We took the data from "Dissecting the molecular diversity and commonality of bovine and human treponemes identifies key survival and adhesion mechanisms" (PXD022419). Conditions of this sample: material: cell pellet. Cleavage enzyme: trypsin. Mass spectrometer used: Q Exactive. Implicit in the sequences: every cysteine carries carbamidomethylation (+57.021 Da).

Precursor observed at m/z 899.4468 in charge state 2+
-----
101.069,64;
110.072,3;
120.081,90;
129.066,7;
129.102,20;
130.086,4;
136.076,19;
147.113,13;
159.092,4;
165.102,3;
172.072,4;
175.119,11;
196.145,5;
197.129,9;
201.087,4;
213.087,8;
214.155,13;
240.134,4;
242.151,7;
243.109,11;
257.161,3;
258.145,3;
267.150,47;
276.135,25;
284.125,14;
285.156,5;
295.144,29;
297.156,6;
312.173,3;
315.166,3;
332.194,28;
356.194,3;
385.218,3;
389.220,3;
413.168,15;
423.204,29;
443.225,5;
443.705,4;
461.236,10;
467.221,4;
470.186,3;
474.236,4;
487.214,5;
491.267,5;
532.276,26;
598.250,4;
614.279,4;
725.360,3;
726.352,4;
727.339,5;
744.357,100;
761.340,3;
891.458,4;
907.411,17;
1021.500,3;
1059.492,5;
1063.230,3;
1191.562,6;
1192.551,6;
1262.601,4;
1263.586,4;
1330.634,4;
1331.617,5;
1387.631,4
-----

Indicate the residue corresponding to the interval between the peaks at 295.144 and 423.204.
A residue mass of 128.059, that of glutamine (Q), matches the observed gap of 128.060.

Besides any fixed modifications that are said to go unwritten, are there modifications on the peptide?
Nope.

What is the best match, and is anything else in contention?
FFQIAGNLYPDAEGQK 99%

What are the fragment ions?
120.08 = Imm-F, 129.07 = internal-AG, 129.10 = y1-H2O, 130.09 = y1-NH3, 136.08 = Imm-Y, 147.11 = y1, 172.07 = internal-GN, 201.09 = internal-AE, 213.09 = internal-PD, 214.16 = internal-QI-CO, 242.15 = internal-QI, 243.11 = internal-AGN, 257.16 = y2-H2O, 258.15 = y2-NH3, 267.15 = a2, 276.14 = internal-FQ, 284.13 = internal-PDA, 285.16 = internal-GNL, 295.14 = b2, 315.17 = y3-NH3, 332.19 = y3, 356.19 = internal-IAGN, 389.22 = internal-FQI, 413.17 = internal-PDAE, 423.20 = b3, 443.23 = y4-H2O, 461.24 = y4, 470.19 = internal-PDAEG, 532.28 = y5, 598.25 = internal-PDAEGQ, 744.36 = y7, 907.41 = y8, 1191.56 = y11, 1262.60 = y12

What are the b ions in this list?
b2 and b3.

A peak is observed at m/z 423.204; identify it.
What appears at m/z 423.204 is b3, namely the first 3 residues (FFQ), charge 1+.

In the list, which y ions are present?
y1, y3, y4, y5, y7, y8, y11 and y12.